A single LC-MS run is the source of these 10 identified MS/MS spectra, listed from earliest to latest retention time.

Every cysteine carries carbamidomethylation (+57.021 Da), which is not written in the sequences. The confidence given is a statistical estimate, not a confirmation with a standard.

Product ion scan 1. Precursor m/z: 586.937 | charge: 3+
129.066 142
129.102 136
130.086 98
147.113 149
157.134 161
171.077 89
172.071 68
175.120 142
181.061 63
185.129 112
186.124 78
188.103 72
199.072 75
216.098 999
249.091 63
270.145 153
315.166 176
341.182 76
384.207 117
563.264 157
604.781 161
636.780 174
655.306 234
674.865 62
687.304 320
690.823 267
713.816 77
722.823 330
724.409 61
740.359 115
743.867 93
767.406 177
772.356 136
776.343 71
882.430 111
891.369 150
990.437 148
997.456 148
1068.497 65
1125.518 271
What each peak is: 147.113 [y1], 767.406 [y6], 384.207 [y6^2], 882.430 [y7], 997.456 [y8], 1068.497 [y9], 1125.518 [y10], 563.264 [y10^2], 636.780 [y11^2], 687.304 [y12^2], 722.823 [y13^2], 772.356 [y14^2], 216.098 [b2], 315.166 [b3], 129.102 [y1-18], 130.086 [y1-17], 604.781 [y11-64^2], 655.306 [y12-64^2], 690.823 [y13-64^2], 713.816 [y13-18^2], 740.359 [y14-64^2], 199.072 [b2-17], 188.103 [a2], 129.066 [int. GA], 249.091 [int. TM[+15.9949]]
Call: TNVATM[+15.9949]GADDFRSTEK, probability 99%
Elemental formula: C71H115N21O29S
Intensity explained: 76%
Bond coverage: 10 of 15
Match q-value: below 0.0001
Taxon: Frankia alni
Order not shown by the fragments: T1-N2, F11-E15

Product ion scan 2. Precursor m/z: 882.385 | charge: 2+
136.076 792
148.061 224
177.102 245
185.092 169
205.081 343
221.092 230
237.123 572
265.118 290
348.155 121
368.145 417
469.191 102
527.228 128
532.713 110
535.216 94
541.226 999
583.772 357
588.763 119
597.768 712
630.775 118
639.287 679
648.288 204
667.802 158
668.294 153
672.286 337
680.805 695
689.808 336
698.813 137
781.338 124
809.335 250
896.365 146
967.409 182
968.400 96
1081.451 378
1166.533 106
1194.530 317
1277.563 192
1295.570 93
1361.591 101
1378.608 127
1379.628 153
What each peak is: 148.061 [y1], 205.081 [y2], 368.145 [y3], 469.191 [y4], 535.216 [b5], 672.286 [b6], 809.335 [b7], 896.365 [b8], 967.409 [b9], 1081.451 [b10], 541.226 [b10^2], 1194.530 [b11], 597.768 [b11^2], 1295.570 [b12], 648.288 [b12^2], 698.813 [b13^2], 532.713 [b10-17^2], 588.763 [b11-18^2], 1277.563 [b12-18], 639.287 [b12-18^2], 1378.608 [b13-18], 689.808 [b13-18^2], 177.102 [a2], 781.338 [a7], 1166.533 [a11], 221.092 [int. YG], 237.123 [int. TY-28], 265.118 [int. TY], 136.076 [Imm-Y]
Call: GFNDTHHSANLTTYGE, probability 99%
Elemental formula: C75H106N22O28
Intensity explained: 80%
Bond coverage: 11 of 15
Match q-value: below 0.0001
Taxon: Frankia alni
Order not shown by the fragments: G1-T5

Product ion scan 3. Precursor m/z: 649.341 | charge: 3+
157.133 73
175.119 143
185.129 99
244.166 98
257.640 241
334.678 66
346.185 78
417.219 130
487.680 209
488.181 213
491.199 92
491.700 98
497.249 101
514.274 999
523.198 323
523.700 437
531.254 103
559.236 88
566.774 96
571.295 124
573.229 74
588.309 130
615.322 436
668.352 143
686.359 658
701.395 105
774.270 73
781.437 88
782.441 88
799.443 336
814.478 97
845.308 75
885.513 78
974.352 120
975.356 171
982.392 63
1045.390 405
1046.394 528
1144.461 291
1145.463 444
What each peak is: 175.119 [y1], 588.309 [y6], 701.395 [y7], 814.478 [y8], 885.513 [y9], 185.129 [b2], 531.254 [b10^2], 566.774 [b11^2], 157.133 [a2]
Call: ALTHEVEGSHALIGADVAR, probability 90%
Elemental formula: C83H136N26O28
Intensity explained: 11%
Bond coverage: 6 of 18
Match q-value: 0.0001
Taxon: Frankia alni
Order not shown by the fragments: A1-L2, T3-H10, G14-A18
Probably co-isolated: M[+15.9949]DDSTHAAEAVIATPAGNR/3 at m/z 648.30, with 346.185 [y3], 417.219 [y4], 514.274 [y5], 615.322 [y6], 686.359 [y7], 774.270 [b7], 799.443 [y8], 845.308 [b8], 974.352 [b9], 1045.390 [b10], 1144.461 [b11]

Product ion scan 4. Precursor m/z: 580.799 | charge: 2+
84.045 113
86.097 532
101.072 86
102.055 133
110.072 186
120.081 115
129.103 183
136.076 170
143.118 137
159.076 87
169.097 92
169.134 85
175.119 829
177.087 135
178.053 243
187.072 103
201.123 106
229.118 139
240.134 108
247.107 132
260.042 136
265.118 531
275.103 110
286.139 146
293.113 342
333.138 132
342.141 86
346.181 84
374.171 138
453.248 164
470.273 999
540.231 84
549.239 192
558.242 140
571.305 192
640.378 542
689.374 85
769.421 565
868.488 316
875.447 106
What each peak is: 175.119 [y1], 470.273 [y4], 640.378 [y6], 769.421 [y7], 868.488 [y8], 293.113 [b2], 453.248 [y4-17], 275.103 [b2-18], 374.171 [b3-18], 102.055 [a1], 265.118 [a2], 159.076 [int. EG-28], 187.072 [int. EG], 201.123 [int. VE-28], 229.118 [int. VE], 286.139 [int. VEG], 84.045 [Imm-E-18], 86.097 [Imm-L/I], 136.076 [Imm-Y]
Call: EYVEGLPPTR, probability 99%
Elemental formula: C52H81N13O17
Intensity explained: 69%
Bond coverage: 5 of 9
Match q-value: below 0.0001
Taxon: Frankia alni
Order not shown by the fragments: E1-Y2, G5-L6, P7-T9

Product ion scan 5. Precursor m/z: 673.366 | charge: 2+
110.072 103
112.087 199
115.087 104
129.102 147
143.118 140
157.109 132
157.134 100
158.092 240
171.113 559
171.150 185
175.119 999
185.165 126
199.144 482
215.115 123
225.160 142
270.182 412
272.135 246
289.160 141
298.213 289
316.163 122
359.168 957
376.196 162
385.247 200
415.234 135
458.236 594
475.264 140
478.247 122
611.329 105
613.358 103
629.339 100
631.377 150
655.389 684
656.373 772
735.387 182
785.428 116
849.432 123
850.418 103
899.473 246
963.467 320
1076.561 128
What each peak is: 175.119 [y1], 478.247 [y4], 735.387 [y7], 849.432 [y8], 963.467 [y9], 1076.561 [y10], 171.113 [b2], 270.182 [b3], 157.109 [y1-18], 158.092 [y1-17], 785.428 [y8-64], 899.473 [y9-64], 143.118 [a2], 112.087 [Imm-R-17]
Call: VAVINNGSLGM[+15.9949]VR, probability 99%
Elemental formula: C56H100N18O18S
Intensity explained: 38%
Bond coverage: 7 of 12
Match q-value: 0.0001
Taxon: Frankia alni
Order not shown by the fragments: V1-A2, G7-L9, G10-V12

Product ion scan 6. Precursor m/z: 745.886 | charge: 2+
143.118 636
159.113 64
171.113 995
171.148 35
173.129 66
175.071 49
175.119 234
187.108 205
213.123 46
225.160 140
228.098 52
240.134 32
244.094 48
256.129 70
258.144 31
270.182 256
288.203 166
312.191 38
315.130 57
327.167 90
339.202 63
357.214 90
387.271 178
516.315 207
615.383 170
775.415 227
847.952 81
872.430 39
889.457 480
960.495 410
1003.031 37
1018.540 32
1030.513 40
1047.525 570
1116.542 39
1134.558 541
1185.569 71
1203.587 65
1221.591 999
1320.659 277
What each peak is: 175.119 [y1], 288.203 [y2], 387.271 [y3], 516.315 [y4], 615.383 [y5], 775.415 [y6], 889.457 [y7], 960.495 [y8], 1047.525 [y9], 1134.558 [y10], 1221.591 [y11], 1320.659 [y12], 171.113 [b2], 270.182 [b3], 357.214 [b4], 872.430 [y7-17], 1116.542 [y10-18], 339.202 [b4-18], 143.118 [a2], 159.113 [int. VS-28], 175.071 [int. SS], 187.108 [int. VS]
Call: AVVSSSANCVEVLR, probability 99%
Elemental formula: C61H107N19O22S
Intensity explained: 87%
Bond coverage: 12 of 13
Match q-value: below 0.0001
Taxon: Frankia alni
Order not shown by the fragments: A1-V2

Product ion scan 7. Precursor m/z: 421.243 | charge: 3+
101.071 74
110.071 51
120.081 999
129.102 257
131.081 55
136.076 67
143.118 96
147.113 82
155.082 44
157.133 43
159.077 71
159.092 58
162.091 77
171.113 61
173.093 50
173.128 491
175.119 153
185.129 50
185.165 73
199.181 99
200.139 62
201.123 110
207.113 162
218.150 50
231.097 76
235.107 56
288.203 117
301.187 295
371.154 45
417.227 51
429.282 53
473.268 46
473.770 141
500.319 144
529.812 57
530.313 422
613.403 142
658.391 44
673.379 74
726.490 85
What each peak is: 147.113 [y1], 301.187 [y3], 429.282 [y4], 500.319 [y5], 613.403 [y6], 726.490 [y7], 235.107 [b2], 129.102 [y1-18], 207.113 [a2], 120.081 [Imm-F]
Call: FSATELLAKPGK, probability 99%
Elemental formula: C58H96N14O17
Intensity explained: 44%
Bond coverage: 7 of 11
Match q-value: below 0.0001
Taxon: Frankia alni
Order not shown by the fragments: F1-S2, A3-E5, P10-G11

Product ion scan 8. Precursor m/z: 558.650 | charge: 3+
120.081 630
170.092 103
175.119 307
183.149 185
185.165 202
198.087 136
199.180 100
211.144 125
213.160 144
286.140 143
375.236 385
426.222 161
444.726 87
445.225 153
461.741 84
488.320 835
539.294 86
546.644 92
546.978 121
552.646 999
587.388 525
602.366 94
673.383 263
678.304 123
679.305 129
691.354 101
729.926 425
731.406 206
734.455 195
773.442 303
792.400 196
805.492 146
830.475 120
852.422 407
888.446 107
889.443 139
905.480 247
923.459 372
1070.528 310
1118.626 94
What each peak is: 175.119 [y1], 375.236 [y3], 488.320 [y4], 587.388 [y5], 734.455 [y6], 805.492 [y7], 1118.626 [y10], 673.383 [y12^2], 729.926 [y13^2], 773.442 [y14^2], 198.087 [b2-18], 539.294 [b5-17], 852.422 [b8-17], 426.222 [b8-18^2], 923.459 [b9-17], 461.741 [b9-18^2], 1070.528 [b10-17], 552.646 [precursor-18^3], 185.165 [int. VL-28], 213.160 [int. VL], 120.081 [Imm-F]
Call: QSIARPTDAFVLTVR, probability 99%
Elemental formula: C74H124N22O22
Intensity explained: 73%
Bond coverage: 10 of 14
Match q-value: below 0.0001
Taxon: Frankia alni
Order not shown by the fragments: A4-R5, P6-D8, T13-V14
Probably co-isolated: DGLVEASGVLR/2 at m/z 558.31, with 286.140 [b3], 602.366 [y6], 731.406 [y7], 830.475 [y8]

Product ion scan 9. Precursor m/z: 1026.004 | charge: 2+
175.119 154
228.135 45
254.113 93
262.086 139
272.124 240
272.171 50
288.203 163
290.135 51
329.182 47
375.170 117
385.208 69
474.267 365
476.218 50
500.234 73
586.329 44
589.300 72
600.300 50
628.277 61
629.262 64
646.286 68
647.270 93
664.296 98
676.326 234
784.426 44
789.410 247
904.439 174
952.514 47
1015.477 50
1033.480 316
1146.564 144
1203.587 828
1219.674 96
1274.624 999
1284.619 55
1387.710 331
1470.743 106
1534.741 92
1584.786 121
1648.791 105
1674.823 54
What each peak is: 175.119 [y1], 288.203 [y2], 474.267 [y4], 589.300 [y5], 676.326 [y6], 789.410 [y7], 904.439 [y8], 1033.480 [y9], 1146.564 [y10], 1203.587 [y11], 1274.624 [y12], 1387.710 [y13], 1534.741 [y14], 1648.791 [y15], 290.135 [b3], 664.296 [b6], 1015.477 [y9-18], 1470.743 [y14-64], 1584.786 [y15-64], 272.124 [b3-18], 385.208 [b4-18], 500.234 [b5-17], 600.300 [b6-64], 646.286 [b6-18], 647.270 [b6-17], 784.426 [b8-64], 228.135 [int. LN], 262.086 [int. NM[+15.9949]], 329.182 [int. TLN], 375.170 [int. LNM[+15.9949]], 476.218 [int. TLNM[+15.9949]]
Call: STTLNM[+15.9949]IAGLEDISDGELR, probability 99%
Elemental formula: C84H143N23O34S
Intensity explained: 91%
Bond coverage: 15 of 18
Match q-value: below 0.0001
Taxon: Frankia alni
Order not shown by the fragments: S1-T3, G16-E17

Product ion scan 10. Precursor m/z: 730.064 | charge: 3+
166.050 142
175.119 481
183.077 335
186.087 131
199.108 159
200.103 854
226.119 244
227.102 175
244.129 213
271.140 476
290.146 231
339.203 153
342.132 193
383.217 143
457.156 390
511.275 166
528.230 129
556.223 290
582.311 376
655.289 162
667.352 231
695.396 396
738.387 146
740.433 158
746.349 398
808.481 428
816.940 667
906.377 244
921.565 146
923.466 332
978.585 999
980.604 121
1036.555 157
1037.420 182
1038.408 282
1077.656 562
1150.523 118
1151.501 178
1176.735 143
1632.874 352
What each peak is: 175.119 [y1], 383.217 [y3], 511.275 [y4], 582.311 [y5], 695.396 [y6], 808.481 [y7], 921.565 [y8], 978.585 [y9], 1077.656 [y10], 1632.874 [y15], 816.940 [y15^2], 200.103 [b2], 271.140 [b3], 183.077 [b2-17], 199.108 [int. PE-28], 226.119 [int. AAT-18], 227.102 [int. PE], 244.129 [int. AAT], 342.132 [int. PED], 457.156 [int. PEDD], 556.223 [int. PEDDV]
Call: AQAATLPEDDVVGLLLAQHAR, probability 99%
Elemental formula: C95H158N28O31
Intensity explained: 69%
Bond coverage: 12 of 20
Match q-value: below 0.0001
Taxon: Frankia alni
Order not shown by the fragments: A1-Q2, A4-L6, P7-V11, H19-A20
Probably co-isolated: DRGGPALAGQLLMCPMLDDR/3 at m/z 729.35, with 290.146 [y2], 667.352 [b7], 738.387 [b8], 746.349 [y6], 906.377 [y7], 923.466 [b10], 1036.555 [b11], 1037.420 [y8]

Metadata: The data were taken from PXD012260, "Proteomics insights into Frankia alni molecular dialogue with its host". The sample under study is from Frankia alni ACN14a. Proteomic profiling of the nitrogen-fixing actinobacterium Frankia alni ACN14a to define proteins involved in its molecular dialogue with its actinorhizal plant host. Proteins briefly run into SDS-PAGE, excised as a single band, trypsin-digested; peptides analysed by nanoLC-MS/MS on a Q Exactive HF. Conditions of this sample: strain: ACN14a. The sample was digested using trypsin.